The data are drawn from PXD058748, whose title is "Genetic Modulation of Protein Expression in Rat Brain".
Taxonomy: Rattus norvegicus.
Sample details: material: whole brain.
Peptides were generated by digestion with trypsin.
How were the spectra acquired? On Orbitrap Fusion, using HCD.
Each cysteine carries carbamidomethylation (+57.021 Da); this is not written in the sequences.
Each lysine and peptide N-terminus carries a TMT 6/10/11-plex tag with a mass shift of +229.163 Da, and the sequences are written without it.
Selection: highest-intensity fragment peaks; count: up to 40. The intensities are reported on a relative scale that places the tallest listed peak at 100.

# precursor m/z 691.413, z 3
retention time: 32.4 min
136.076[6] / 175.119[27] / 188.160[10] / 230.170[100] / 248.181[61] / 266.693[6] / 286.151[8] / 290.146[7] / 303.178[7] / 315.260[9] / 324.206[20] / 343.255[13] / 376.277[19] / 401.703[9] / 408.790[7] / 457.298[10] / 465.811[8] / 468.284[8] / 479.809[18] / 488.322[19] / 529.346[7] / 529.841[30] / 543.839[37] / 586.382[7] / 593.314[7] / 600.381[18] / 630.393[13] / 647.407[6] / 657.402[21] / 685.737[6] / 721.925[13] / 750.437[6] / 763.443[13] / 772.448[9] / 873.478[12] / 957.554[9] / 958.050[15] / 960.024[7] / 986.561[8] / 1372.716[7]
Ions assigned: 175.119 -> y1; 303.178 -> y2; 529.346 -> y4; 630.393 -> y5; 873.478 -> y7; 986.561 -> y8; 1372.716 -> y12; 343.255 -> b1; 479.809 -> b5++; 543.839 -> b6++; 600.381 -> b7++; 657.402 -> b8++; 721.925 -> b9++; 772.448 -> b10++; 286.151 -> y2-NH3; 763.443 -> b10-H2O++; 315.260 -> a1; 685.737 -> prec-NH3+++; 230.170 -> whole tag
ID: LKGSNQLNETLLQR - very strong, 99%
PTMs: only the fixed ones; Formula: C84[13C]8H160N24[15N]2O27; Theoretical neutral mass: 2071.2155 Da; Share of listed intensity explained: 56%; Backbone bonds with an ion: 10 of 13; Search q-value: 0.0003; Residues the ladder does not order: G3-N5